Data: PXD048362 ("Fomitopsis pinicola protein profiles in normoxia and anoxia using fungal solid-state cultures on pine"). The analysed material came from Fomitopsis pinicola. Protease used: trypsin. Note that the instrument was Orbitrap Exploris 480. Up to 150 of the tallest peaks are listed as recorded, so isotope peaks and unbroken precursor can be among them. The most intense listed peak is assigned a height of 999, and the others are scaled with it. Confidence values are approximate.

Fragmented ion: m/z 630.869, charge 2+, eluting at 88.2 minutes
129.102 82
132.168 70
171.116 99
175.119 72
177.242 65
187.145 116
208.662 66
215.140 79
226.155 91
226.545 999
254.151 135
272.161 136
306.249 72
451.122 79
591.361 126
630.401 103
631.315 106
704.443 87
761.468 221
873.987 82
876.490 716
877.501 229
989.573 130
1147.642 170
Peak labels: 171.116: b2, 175.119: y1, 187.145: internal-TL-CO, 215.140: internal-TL, 254.151: b3-H2O, 272.161: b3, 591.361: y5, 704.443: y6, 761.468: y7, 876.490: y8, 989.573: y9, 1147.642: y11
Call: IGTLN(deam)GLFVLGR (prob. 0.99)
Formula: C58H97N15O16 | Explained intensity: 51% | Bonds covered: 8 of 11 | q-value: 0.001 | Observed mass: 1259.723 Da | Residues the ladder does not order: F8-G11